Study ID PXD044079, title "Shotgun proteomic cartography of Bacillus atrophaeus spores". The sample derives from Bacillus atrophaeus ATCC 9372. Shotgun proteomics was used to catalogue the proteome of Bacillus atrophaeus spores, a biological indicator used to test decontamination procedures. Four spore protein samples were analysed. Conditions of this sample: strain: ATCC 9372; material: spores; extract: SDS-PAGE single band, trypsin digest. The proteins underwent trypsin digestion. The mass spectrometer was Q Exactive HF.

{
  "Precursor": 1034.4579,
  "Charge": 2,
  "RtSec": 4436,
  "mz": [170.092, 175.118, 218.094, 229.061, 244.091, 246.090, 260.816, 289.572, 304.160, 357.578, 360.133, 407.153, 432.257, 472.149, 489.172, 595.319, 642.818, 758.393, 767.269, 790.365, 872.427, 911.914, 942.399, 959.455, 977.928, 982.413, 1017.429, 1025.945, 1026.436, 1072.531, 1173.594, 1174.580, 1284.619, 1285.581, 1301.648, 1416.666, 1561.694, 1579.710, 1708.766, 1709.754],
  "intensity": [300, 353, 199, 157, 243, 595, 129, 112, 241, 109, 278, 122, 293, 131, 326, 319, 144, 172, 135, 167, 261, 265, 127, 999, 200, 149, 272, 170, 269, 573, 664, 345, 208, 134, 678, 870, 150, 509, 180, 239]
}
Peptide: NMNEYDQTISNYYKER (99%)
Modifications: none
Precursor mass error: +0.4 ppm
From protein: NfrA (BATR1942_16965, A0ABM5M2L0)
Location: 197-212
Taxon: Bacillus atrophaeus
Observed mass: 2066.901 Da
Labelled peaks:
y7: 959.46
y11: 1416.67
y10: 1301.65
y9: 1173.59
b2: 246.09
y8: 1072.53
y12: 1579.71
y1: 175.12
b4: 489.17
y4: 595.32
y3: 432.26
b3: 360.13
y14^2+: 911.91
y6: 872.43
internal NE: 244.09
y2: 304.16
y10-NH3: 1284.62
a2: 218.09
y13: 1708.77
y5: 758.39
precursor-NH3^2+: 1025.95
y12^2+: 790.37
b2-NH3: 229.06
y10-NH3^2+: 642.82
b6: 767.27
b4-NH3: 472.15
internal NEY: 407.15